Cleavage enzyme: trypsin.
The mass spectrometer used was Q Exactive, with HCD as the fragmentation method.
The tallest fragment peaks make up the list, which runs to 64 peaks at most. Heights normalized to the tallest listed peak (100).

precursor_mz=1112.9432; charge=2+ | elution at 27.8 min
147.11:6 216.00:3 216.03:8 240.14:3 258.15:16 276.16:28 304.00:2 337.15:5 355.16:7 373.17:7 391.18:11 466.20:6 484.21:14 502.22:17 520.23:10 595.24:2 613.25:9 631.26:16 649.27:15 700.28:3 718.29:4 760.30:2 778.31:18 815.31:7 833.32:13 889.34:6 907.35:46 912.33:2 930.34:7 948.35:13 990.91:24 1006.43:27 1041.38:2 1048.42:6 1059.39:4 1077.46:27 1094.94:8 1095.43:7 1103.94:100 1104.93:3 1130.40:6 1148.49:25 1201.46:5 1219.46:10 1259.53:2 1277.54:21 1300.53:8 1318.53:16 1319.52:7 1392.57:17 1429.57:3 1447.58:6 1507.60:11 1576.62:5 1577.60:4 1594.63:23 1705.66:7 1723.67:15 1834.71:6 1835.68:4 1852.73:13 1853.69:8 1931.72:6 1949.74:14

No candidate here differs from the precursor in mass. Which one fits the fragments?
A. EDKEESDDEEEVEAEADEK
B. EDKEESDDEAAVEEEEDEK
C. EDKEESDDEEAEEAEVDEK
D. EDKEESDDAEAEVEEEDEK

B

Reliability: confident
What each peak is:
y1 147.11
y2-H2O 258.15
y2 276.16
b3-H2O 355.16
b3 373.17
y3 391.18
b4-H2O 484.21
b4 502.22
y4 520.23
b5-H2O 613.25
b5 631.26
y5 649.27
b6-H2O 700.28
b6 718.29
y6-H2O 760.30
y6 778.31
b7-H2O 815.31
b7 833.32
y7-H2O 889.34
y7 907.35
b8-H2O 930.34
b8 948.35
y17 2+ 990.91
y8 1006.43
y18 2+ 1048.42
b9-H2O 1059.39
y9 1077.46
prec-H2O 2+ 1103.94
y10 1148.49
b11-H2O 1201.46
b11 1219.46
y11-H2O 1259.53
y11 1277.54
b12-H2O 1300.53
b12 1318.53
y12 1392.57
b13-H2O 1429.57
b13 1447.58
y13 1507.60
b14 1576.62
y14-NH3 1577.60
y14 1594.63
b15 1705.66
y15 1723.67
b16 1834.71
y16-NH3 1835.68
b17-H2O 1931.72
b17 1949.74